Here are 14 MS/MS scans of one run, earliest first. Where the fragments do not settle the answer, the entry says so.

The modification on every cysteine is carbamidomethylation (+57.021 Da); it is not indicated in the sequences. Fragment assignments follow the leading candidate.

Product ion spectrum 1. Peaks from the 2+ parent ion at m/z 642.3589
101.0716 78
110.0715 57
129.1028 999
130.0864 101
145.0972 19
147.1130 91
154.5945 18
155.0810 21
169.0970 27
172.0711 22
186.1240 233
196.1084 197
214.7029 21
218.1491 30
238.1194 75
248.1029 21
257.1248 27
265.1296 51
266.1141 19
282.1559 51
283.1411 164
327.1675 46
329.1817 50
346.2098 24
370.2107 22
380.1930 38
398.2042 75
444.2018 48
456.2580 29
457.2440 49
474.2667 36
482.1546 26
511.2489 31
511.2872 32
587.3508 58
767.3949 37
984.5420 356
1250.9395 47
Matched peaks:
  147.1130 y1
  218.1491 y2
  346.2098 y3
  474.2667 y4
  587.3508 y5
  984.5420 y10
  172.0711 b2
  129.1028 y1-H2O
  130.0864 y1-NH3
  329.1817 y3-NH3
  456.2580 y4-H2O
  457.2440 y4-NH3
  282.1559 b3-H2O
  283.1411 b3-NH3
  380.1930 b4-NH3
  327.1675 int PSAA
  370.2107 int LQQ
  398.2042 int PSAAA
  511.2872 int PSAAAL
  101.0716 imm. Q
Best candidate: NGKPSAAALQQAK
Probability correct: 99%
Modified residues: none
Elemental formula: C54H94N18O18
Protein match: Uncharacterized protein (HMPREF9195_01905, A0AA87TEF7)
Neutral mass: 1282.703 Da

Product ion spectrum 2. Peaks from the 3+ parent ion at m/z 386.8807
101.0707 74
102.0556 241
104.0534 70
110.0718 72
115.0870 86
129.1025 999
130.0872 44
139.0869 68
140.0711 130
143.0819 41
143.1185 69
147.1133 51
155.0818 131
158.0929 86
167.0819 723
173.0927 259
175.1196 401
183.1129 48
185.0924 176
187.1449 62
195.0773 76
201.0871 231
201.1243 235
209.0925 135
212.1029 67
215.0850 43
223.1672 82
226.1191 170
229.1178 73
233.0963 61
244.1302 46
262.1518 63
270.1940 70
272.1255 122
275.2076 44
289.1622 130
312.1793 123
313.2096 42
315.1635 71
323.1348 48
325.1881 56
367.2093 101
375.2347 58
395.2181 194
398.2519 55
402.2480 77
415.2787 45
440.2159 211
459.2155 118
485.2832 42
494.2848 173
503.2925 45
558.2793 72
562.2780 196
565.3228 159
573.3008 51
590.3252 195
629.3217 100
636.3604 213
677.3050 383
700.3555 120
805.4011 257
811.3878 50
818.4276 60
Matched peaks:
  175.1196 y1
  262.1518 y2
  375.2347 y3
  270.1940 b2
  398.2519 b3
  158.0929 y1-NH3
  244.1302 y4-NH3²⁺
  101.0707 imm. Q
  102.0556 imm. E
Best candidate: RLQQEELSR
Probability correct: 90%
Modified residues: none
Elemental formula: C47H83N17O17
Protein match: Cytidylate kinase (cmk, A0AA87NSD3)
Neutral mass: 1157.620 Da
Likely also present: DKIKDCLNR, charge 3, m/z 387.87; its peaks: y2 289.1622, y3 402.2480, y4 562.2780, y5 677.3050, y6 805.4011

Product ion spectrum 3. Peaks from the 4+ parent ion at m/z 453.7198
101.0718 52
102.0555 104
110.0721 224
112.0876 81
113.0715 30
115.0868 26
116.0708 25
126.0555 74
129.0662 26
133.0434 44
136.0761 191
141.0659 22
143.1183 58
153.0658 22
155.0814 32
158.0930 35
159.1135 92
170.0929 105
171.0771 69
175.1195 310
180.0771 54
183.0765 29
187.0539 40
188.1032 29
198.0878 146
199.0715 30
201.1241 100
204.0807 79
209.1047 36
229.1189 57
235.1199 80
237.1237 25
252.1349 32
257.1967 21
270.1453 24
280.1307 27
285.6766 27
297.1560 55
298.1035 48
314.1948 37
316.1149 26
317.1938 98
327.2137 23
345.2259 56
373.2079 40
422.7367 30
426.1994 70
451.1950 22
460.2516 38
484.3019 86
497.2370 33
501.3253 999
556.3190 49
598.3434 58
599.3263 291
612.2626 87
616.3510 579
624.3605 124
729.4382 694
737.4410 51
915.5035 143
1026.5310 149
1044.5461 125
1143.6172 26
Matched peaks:
  175.1195 y1
  317.1938 y3
  624.3605 y6
  737.4410 y7
  158.0930 y1-NH3
  133.0434 a1
  204.0807 a2
  102.0555 imm. E
  110.0721 imm. H
  112.0876 imm. R-NH3
  136.0761 imm. Y
Best candidate: CAPHTDTYEIGIHAAR
Probability correct: 90%
Modified residues: only the fixed ones
Elemental formula: C77H118N24O25S
Protein match: Microcystin LR degradation protein MlrC (HMPREF9195_01394, A0AA87NPS9)
Neutral mass: 1810.850 Da

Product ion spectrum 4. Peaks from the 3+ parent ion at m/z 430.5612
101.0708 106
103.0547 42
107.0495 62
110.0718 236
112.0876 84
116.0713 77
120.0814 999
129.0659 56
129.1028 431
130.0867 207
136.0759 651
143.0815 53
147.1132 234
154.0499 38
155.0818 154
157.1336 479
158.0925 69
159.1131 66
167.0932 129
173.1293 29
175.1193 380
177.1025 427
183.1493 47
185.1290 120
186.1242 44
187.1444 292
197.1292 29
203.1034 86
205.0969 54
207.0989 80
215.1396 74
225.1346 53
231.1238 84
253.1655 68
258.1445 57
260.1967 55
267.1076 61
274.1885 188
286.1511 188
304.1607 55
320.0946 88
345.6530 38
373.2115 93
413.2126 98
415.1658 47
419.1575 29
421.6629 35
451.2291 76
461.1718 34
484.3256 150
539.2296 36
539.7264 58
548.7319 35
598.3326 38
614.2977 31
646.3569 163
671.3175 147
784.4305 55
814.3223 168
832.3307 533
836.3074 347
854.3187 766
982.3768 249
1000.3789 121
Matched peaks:
  147.1132 y1
  413.2126 y3
  598.3326 y5
  784.4305 y7
  205.0969 b2
  129.1028 y1-H2O
  130.0867 y1-NH3
  258.1445 y2-H2O
  177.1025 a2
  110.0718 imm. H
  120.0814 imm. F
Best candidate: GFPGFSVGKHEK
Probability correct: 90%
Modified residues: none
Elemental formula: C60H88N16O16
Protein match: Cyclohex-1-ene-1-carbonyl-CoA dehydrogenase (HMPREF9195_00088, A0AA87THK4)
Neutral mass: 1288.662 Da

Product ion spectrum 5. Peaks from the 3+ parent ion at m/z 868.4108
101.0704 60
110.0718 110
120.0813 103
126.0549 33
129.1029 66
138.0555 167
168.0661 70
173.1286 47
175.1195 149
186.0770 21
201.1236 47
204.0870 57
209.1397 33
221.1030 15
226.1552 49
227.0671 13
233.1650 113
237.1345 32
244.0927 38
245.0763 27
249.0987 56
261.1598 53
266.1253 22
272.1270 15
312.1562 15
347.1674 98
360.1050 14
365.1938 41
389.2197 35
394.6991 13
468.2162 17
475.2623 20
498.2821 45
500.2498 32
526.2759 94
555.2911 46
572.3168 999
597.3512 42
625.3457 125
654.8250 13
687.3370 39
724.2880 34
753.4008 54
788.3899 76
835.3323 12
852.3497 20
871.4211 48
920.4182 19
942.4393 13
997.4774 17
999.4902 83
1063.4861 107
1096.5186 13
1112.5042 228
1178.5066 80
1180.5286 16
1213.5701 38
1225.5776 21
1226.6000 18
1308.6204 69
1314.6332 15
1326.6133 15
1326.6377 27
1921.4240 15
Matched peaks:
  175.1195 y1
  347.1674 y3
  475.2623 y4
  572.3168 y5
  687.3370 y6
  788.3899 y7
  394.6991 y7²⁺
  468.2162 y8²⁺
  1063.4861 y10
  1178.5066 y11
  261.1598 b2
  389.2197 b3
  526.2759 b4
  625.3457 b5
  753.4008 b6
  997.4774 b8
  1112.5042 b9
  1225.5776 b10
  1326.6377 b11
  555.2911 y5-NH3
  871.4211 y8-CH4SO
  999.4902 y10-CH4SO
  1314.6332 y13-CH4SO
  1308.6204 b11-H2O
  654.8250 b11-H2O²⁺
  233.1650 a2
  498.2821 a4
  597.3512 a5
  173.1286 int TV-CO
  201.1236 int TV
  209.1397 int HV-CO
  226.1552 int PK
  227.0671 int DE-H2O
  237.1345 int HV
  244.0927 int QD
  245.0763 int DE
  266.1253 int QH
  360.1050 int DED
  365.1938 int QHV
  101.0704 imm. Q
  110.0718 imm. H
  120.0813 imm. F
Best candidate: FIQHVQDEDLTVDGAM(ox)TDPKGDR
Probability correct: 99%
Modified residues: oxidation on M16
Elemental formula: C109H171N31O41S
Protein match: 4-hydroxybutyryl-CoA dehydratase/vinylacetyl-CoA-Delta-isomerase (HMPREF9195_01869, A0AA87NQI7)
Neutral mass: 2602.211 Da

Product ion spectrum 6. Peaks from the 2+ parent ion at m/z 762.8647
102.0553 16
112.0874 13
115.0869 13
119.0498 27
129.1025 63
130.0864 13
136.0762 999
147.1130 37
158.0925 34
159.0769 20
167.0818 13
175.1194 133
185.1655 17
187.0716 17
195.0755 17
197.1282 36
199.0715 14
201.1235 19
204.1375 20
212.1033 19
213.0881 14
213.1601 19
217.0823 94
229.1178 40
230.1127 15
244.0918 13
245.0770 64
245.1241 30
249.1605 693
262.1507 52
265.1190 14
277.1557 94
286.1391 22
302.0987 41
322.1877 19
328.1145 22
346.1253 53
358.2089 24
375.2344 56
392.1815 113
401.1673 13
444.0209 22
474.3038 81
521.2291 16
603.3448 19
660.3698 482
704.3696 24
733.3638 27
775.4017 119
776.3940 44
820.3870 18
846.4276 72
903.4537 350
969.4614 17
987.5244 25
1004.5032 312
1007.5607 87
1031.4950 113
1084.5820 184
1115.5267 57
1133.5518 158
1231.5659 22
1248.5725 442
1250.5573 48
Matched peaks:
  175.1194 y1
  262.1507 y2
  375.2344 y3
  474.3038 y4
  603.3448 y5
  660.3698 y6
  775.4017 y7
  846.4276 y8
  903.4537 y9
  1004.5032 y10
  1133.5518 y11
  1248.5725 y12
  277.1557 b2
  392.1815 b3
  521.2291 b4
  158.0925 y1-NH3
  245.1241 y2-NH3
  358.2089 y3-NH3
  1115.5267 y11-H2O
  249.1605 a2
  159.0769 int TG
  185.1655 int VL-CO
  187.0716 int AD
  201.1235 int LS
  212.1033 int TGA-H2O
  213.1601 int VL
  217.0823 int DE-CO
  229.1178 int ID
  230.1127 int TGA
  244.0918 int GAD
  245.0770 int DE
  286.1391 int GEV
  302.0987 int DGE
  328.1145 int DET-H2O
  346.1253 int DET
  401.1673 int DGEV
  102.0553 imm. E
  112.0874 imm. R-NH3
  136.0762 imm. Y
Best candidate: YIDETGADGEVLSR
Probability correct: 99%
Modified residues: none
Elemental formula: C64H101N17O26
Protein match: DUF4954 domain-containing protein (HMPREF9195_01962, A0AA87NRZ0)
Neutral mass: 1523.715 Da

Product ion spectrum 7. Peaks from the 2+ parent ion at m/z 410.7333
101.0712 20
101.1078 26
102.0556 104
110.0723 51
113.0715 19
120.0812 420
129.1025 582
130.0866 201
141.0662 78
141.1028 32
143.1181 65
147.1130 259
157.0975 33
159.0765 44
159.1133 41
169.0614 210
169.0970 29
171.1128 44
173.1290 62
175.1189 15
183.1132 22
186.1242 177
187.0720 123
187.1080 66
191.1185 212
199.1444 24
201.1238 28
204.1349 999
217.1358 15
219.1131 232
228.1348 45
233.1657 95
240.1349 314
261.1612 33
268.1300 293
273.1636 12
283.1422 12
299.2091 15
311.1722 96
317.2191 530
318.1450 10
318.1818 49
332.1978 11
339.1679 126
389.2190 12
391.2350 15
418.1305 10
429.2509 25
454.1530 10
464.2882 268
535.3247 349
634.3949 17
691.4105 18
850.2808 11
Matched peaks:
  147.1130 y1
  204.1349 y2
  317.2191 y3
  464.2882 y4
  535.3247 y5
  634.3949 y6
  691.4105 y7
  187.0720 b2
  129.1025 y1-H2O
  130.0866 y1-NH3
  186.1242 y2-H2O
  187.1080 y2-NH3
  299.2091 y3-H2O
  169.0614 b2-H2O
  268.1300 b3-H2O
  339.1679 b4-H2O
  102.0556 a1
  159.0765 a2
  143.1181 int VA-CO
  157.0975 int GV
  171.1128 int VA
  191.1185 int AF-CO
  219.1131 int AF
  228.1348 int GVA
  233.1657 int FL-CO
  261.1612 int FL
  318.1818 int VAF
  332.1978 int AFL
  389.2190 int AFLG
  101.1078 imm. K
  120.0812 imm. F
Best candidate: EGVAFLGK
Probability correct: 99%
Modified residues: none
Elemental formula: C38H61N9O11
Protein match: Dipeptidase (HMPREF9195_01926, A0AA87NL07)
Neutral mass: 819.452 Da

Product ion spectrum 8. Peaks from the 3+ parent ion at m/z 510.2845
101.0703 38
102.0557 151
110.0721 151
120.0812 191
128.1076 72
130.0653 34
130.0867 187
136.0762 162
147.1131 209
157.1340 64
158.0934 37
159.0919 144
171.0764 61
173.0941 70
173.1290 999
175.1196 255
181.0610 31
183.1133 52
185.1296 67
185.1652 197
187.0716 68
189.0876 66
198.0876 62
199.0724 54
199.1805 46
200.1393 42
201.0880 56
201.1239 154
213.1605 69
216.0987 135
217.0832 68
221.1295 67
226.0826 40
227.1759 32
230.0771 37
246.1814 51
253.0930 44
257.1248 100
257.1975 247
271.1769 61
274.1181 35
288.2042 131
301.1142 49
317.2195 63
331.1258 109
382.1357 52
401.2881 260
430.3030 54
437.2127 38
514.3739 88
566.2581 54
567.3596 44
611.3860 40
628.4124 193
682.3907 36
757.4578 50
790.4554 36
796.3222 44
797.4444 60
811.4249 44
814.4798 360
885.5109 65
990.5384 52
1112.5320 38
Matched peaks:
  175.1196 y1
  288.2042 y2
  401.2881 y3
  514.3739 y4
  628.4124 y5
  757.4578 y6
  814.4798 y7
  885.5109 y8
  213.1605 b2
  158.0934 y1-NH3
  271.1769 y2-NH3
  611.3860 y5-NH3
  185.1652 a2
  301.1142 int GEN
  331.1258 int SEN
  102.0557 imm. E
Best candidate: VLSENTAGENILIR
Probability correct: 99%
Modified residues: none
Elemental formula: C65H113N19O23
Protein match: Selenium metabolism protein YedF (HMPREF9195_00115, A0AA87TG10)
Neutral mass: 1527.832 Da

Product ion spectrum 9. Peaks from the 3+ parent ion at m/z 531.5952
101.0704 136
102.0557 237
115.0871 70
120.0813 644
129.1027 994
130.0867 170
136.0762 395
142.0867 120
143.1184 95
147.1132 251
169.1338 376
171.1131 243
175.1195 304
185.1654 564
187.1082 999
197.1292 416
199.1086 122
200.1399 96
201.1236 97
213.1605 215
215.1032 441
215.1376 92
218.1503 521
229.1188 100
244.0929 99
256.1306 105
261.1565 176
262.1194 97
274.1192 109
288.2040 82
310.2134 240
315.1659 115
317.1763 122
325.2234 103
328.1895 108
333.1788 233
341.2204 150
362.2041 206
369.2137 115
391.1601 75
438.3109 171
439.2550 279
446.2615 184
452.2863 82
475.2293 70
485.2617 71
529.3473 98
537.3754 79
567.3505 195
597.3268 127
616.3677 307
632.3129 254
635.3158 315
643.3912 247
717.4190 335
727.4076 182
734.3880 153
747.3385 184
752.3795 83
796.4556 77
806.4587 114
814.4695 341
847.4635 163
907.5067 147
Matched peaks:
  175.1195 y1
  632.3129 y6
  747.3385 y7
  101.0704 imm. Q
  120.0813 imm. F
Best candidate: FGLDSGGVLDGNQSAR
Probability correct: 60%
Neutral mass: 1591.764 Da
Likely also present: IVKPVLEPTGLLDAK, charge 3, m/z 531.66; its peaks: y1 147.1132, b2 213.1605, y2 218.1503, y3 333.1788, b4 438.3109, y4 446.2615, b5 537.3754, y6 616.3677, y7 717.4190, y8 814.4695

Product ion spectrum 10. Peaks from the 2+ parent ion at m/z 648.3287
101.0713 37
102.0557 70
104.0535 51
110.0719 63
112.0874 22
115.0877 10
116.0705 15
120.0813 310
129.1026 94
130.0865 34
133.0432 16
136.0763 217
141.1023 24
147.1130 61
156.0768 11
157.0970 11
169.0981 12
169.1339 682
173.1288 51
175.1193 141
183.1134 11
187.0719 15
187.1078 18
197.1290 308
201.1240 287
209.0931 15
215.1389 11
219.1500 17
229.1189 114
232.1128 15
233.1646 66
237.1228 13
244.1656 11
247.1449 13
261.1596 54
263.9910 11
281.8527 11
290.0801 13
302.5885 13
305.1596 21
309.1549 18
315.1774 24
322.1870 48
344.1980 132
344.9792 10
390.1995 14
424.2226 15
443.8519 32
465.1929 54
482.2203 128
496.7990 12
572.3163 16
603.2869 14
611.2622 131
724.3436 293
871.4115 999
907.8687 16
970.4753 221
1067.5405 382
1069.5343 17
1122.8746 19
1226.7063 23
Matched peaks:
  175.1193 y1
  322.1870 y2
  482.2203 y3
  611.2622 y4
  724.3436 y5
  871.4115 y6
  970.4753 y7
  1067.5405 y8
  229.1189 b2
  572.3163 b5
  305.1596 y2-NH3
  465.1929 y3-NH3
  201.1240 a2
  169.1339 int PV-CO
  197.1290 int PV
  219.1500 int VF-CO
  233.1646 int FL-CO
  247.1449 int VF
  261.1596 int FL
  290.0801 int EC
  344.1980 int PVF
  102.0557 imm. E
  112.0874 imm. R-NH3
  120.0813 imm. F
  133.0432 imm. C(cam)
Best candidate: VEPVFLECFR
Probability correct: 99%
Modified residues: only the fixed ones
Elemental formula: C60H90N14O16S
Protein match: Methyltransferase type 11 domain-containing protein (HMPREF9195_02223, A0AA87NK85)
Neutral mass: 1294.643 Da

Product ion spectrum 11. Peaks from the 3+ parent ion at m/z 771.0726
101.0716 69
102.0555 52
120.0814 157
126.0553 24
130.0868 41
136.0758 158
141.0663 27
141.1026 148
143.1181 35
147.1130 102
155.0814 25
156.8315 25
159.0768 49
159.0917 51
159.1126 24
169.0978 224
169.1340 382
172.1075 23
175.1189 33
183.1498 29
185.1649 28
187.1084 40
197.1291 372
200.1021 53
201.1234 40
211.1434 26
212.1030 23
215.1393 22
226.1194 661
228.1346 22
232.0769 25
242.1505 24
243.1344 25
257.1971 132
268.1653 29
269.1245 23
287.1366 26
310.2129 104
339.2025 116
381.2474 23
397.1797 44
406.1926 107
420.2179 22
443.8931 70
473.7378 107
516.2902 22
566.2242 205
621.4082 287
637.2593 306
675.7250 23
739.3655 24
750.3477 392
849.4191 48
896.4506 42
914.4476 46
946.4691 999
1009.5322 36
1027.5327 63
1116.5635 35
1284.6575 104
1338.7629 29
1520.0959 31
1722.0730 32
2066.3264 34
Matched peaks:
  147.1130 y1
  406.1926 y4
  566.2242 y5
  637.2593 y6
  750.3477 y7
  849.4191 y8
  946.4691 y9
  473.7378 y9²⁺
  1116.5635 y11
  1284.6575 y13
  187.1084 b2
  914.4476 b10
  1027.5327 b11
  130.0868 y1-NH3
  169.0978 b2-H2O
  739.3655 b8-NH3
  896.4506 b10-H2O
  1009.5322 b11-H2O
  159.1126 a2
  141.0663 int SA-H2O
  159.0768 int SA
  169.1340 int PV-CO
  172.1075 int AQ-CO
  183.1498 int LP-CO
  197.1291 int PV
  200.1021 int AQ
  211.1434 int LP
  215.1393 int LE-CO
  226.1194 int PAG
  232.0769 int AC
  242.1505 int GAL
  243.1344 int LE
  268.1653 int GLP
  269.1245 int SAQ-H2O
  287.1366 int SAQ
  310.2129 int IPV
  339.2025 int GLPA
  381.2474 int PVIA
  101.0716 imm. Q
  102.0555 imm. E
Best candidate: VSAQGALETGLPAGIPVIACGSDK
Probability correct: 90%
Modified residues: only the fixed ones
Elemental formula: C99H167N27O34S
Protein match: Carbohydrate kinase (HMPREF9195_01990, A0AA87NNJ4)
Neutral mass: 2310.196 Da

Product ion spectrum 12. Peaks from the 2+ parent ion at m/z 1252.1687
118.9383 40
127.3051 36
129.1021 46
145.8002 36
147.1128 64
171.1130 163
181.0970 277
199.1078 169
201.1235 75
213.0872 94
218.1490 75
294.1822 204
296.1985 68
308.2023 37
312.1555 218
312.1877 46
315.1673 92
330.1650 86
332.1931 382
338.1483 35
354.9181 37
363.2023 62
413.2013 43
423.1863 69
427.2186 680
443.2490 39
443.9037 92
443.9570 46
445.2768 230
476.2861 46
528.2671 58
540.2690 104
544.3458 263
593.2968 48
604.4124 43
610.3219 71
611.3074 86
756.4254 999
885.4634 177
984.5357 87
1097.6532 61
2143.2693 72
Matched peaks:
  147.1128 y1
  218.1490 y2
  332.1931 y3
  445.2768 y4
  544.3458 y5
  756.4254 y7
  885.4634 y8
  984.5357 y9
  201.1235 b2
  129.1021 y1-H2O
  315.1673 y3-NH3
  296.1985 b3-H2O
  171.1130 int PT-CO
  181.0970 int PT-H2O
  199.1078 int PT
  213.0872 int PD
  312.1555 int PDV
  330.1650 int TLD
  427.2186 int PTLD
  443.2490 int TIVE
  528.2671 int PTLDT
  610.3219 int PDVINA
Best candidate: ISIPTLDTTESFTIVEPDVINAK
Probability correct: 90%
Modified residues: none
Elemental formula: C112H183N25O39
Protein match: Uncharacterized protein (HMPREF9195_00888, A0AA87NR89)
Neutral mass: 2502.323 Da

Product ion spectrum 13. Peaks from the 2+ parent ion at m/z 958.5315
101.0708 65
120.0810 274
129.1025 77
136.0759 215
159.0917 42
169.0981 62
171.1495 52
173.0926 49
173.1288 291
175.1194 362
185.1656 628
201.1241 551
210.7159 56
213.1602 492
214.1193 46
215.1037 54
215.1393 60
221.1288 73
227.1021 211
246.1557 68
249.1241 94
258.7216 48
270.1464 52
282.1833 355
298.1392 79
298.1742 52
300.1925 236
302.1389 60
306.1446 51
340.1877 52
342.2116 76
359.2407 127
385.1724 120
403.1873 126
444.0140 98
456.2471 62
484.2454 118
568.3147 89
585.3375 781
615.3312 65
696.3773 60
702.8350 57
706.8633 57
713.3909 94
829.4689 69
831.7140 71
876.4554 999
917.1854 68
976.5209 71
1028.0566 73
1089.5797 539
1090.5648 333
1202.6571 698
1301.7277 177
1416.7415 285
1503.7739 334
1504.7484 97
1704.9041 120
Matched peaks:
  175.1194 y1
  246.1557 y2
  359.2407 y3
  585.3375 y5
  713.3909 y6
  876.4554 y7
  1089.5797 y9
  1202.6571 y10
  1301.7277 y11
  1416.7415 y12
  1503.7739 y13
  213.1602 b2
  300.1925 b3
  615.3312 b6
  342.2116 y3-NH3
  568.3147 y5-NH3
  696.3773 y6-NH3
  282.1833 b3-H2O
  185.1656 a2
  173.1288 int IS-CO
  201.1241 int IS
  214.1193 int NV
  215.1037 int DV
  227.1021 int PE
  340.1877 int PEI
  101.0708 imm. Q
  136.0759 imm. Y
Best candidate: VISLSDVLNVYQPEIAR
Probability correct: 99%
Modified residues: none
Elemental formula: C86H142N22O27
Protein match: Lysine--tRNA ligase (lysS, A0AA87TFK7)
Neutral mass: 1915.048 Da

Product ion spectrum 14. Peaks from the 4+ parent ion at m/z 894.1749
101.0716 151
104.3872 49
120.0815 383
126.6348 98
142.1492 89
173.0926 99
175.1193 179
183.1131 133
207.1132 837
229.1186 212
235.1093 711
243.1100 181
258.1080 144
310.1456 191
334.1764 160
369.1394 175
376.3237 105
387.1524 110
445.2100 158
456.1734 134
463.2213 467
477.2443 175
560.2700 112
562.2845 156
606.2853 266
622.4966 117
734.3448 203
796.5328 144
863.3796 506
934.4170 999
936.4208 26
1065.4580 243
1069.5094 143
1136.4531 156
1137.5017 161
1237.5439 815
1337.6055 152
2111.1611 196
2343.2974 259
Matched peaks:
  175.1193 y1
  477.2443 y4
  606.2853 y5
  734.3448 y6
  863.3796 y7
  934.4170 y8
  1065.4580 y9
  1237.5439 y11
  235.1093 b2
  334.1764 b3
  463.2213 b4
  562.2845 b5
  445.2100 b4-H2O
  1137.5017 b10-NH3
  207.1132 a2
  173.0926 int TA
  229.1186 int VE
  243.1100 int NQ
  258.1080 int QE
  369.1394 int QEE-H2O
  387.1524 int QEE
  101.0716 imm. Q
  120.0815 imm. F
Best candidate: SFVEVYESVNQISQQEEQIVTAMAEQENTSR
Probability correct: 90%
Modified residues: none
Elemental formula: C150H237N41O58S
Protein match: Methyl-accepting chemotaxis protein (HMPREF9195_00042, A0AA87THI4)
Neutral mass: 3572.670 Da

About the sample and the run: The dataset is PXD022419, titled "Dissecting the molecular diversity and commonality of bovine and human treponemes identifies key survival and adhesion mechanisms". Sample conditions: material: cell pellet. Peptides were produced with trypsin as the protease. The experiment used Q Exactive as its mass spectrometer.